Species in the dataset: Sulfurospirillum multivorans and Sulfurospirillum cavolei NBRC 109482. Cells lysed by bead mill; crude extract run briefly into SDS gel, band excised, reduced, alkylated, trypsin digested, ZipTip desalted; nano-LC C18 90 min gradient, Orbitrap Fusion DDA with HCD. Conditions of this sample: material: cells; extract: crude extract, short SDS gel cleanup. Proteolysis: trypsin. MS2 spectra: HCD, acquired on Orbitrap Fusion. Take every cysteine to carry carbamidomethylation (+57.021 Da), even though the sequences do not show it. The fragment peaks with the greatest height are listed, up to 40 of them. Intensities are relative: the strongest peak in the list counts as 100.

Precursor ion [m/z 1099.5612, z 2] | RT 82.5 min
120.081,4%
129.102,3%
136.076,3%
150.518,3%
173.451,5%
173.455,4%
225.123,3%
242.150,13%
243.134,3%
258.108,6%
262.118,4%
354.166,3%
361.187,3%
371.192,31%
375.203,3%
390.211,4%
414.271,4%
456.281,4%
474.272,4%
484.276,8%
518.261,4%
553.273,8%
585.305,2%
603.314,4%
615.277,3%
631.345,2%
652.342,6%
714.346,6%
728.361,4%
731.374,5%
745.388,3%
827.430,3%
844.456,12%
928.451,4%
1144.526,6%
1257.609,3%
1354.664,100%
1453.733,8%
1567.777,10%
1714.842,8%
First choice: IQEIFNVPLSEFEVYSQR
Confidence: very high, 99%
Competing matches: none found
Elemental formula: C101H152N24O31; Theoretical neutral mass: 2197.1055 Da; Mass error: +1.1 ppm; Matched intensity: 87%; Backbone bonds with an ion: 12 of 17; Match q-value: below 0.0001; Protein match: HTH-type transcriptional regulator (SMUL_1911, A0AA86APE6); Neutral mass: 2197.108 Da; Order not fixed by the main ion series: I1-Q2, S10-E11, F12-E13, S16-R18
Interpreted peaks: Imm-F 120.081 | Imm-Y 136.076 | b(2)-NH3 225.123 | b(2) 242.150 | EI internal 243.134 | QE internal 258.108 | FN internal 262.118 | b(3)-NH3 354.166 | FNV internal 361.187 | b(3) 371.192 | IFN internal 375.203 | y(3) 390.211 | a(4) 456.281 | IFNV internal 474.272 | b(4) 484.276 | QEIF internal 518.261 | y(4) 553.273 | b(5) 631.345 | y(5) 652.342 | b(6)-NH3 728.361 | b(6) 745.388 | b(7)-NH3 827.430 | b(7) 844.456 | y(7) 928.451 | y(9) 1144.526 | y(10) 1257.609 | y(11) 1354.664 | y(12) 1453.733 | y(13) 1567.777 | y(14) 1714.842